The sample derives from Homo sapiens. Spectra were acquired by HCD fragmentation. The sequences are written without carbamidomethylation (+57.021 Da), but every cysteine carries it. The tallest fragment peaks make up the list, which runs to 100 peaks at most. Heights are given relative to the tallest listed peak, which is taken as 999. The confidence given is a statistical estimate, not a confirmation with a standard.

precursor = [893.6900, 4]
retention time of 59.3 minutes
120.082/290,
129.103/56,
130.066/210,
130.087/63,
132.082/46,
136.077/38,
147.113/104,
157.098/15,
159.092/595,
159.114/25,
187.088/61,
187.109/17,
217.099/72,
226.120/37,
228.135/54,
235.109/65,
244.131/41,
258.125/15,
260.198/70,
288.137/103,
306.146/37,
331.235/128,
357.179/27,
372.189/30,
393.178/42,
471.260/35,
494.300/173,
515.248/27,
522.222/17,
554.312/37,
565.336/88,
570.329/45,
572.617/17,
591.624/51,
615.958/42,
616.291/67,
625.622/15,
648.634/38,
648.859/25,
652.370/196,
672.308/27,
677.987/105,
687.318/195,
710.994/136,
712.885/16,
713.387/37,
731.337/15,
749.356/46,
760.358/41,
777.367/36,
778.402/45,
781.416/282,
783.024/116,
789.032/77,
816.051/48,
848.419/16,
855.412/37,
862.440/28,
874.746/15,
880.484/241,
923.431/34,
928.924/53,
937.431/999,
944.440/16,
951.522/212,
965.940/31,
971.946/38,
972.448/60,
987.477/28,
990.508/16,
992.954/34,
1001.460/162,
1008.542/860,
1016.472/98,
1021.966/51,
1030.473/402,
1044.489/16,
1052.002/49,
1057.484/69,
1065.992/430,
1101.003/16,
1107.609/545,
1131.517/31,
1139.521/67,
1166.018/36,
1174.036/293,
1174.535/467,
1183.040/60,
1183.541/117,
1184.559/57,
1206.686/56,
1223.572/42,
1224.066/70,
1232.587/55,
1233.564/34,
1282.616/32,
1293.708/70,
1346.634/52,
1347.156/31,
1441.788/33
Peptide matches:
- KQVVTQVRNQQMCGGCWAFSVVGAVESAYAIK (0.90)
Modified residues: only the fixed ones | Formula: C155H247N45O46S3 | Calculated mass: 3570.7534 Da | Precursor error: -6.3 ppm | Intensity explained: 53% | Protein match: Cathepsin O (CTSO, P43234) | Organism: Homo sapiens | Order not fixed by the main ion series: K1-C16, W17-F19
Fragment assignments: 1008.542 is y10, 159.092 is imm W, 1107.609 is y11, 1174.535 is b20-H2O²⁺, 120.082 is imm F, 781.416 is y7, 880.484 is y8, 951.522 is y9, 652.370 is y6, 494.300 is y4, 331.235 is y3, 1183.541 is b20²⁺, 147.113 is y1, 288.137 is internal AFS-H2O, 565.336 is y5, 217.099 is internal FS-H2O, 1224.066 is b21-H2O²⁺, 260.198 is y2, 1293.708 is y13, 1057.484 is b18-H2O²⁺, 235.109 is internal FS, 130.087 is y1-NH3, 1206.686 is y12, 129.103 is y1-H2O, 228.135 is internal QV, 928.924 is b16-H2O²⁺, 1346.634 is b24²⁺, 1021.966 is b17-H2O²⁺, 393.178 is internal SAYA, 760.358 is b19³⁺, 136.077 is imm Y, 855.412 is b22³⁺, 306.146 is internal AFS, 554.312 is y11²⁺, 1282.616 is b22²⁺, 1131.517 is b19-NH3²⁺, 357.179 is internal GAVE, 159.114 is internal SV-CO, 187.109 is internal SV, 625.622 is b16³⁺, 258.125 is internal WA, 157.098 is internal VG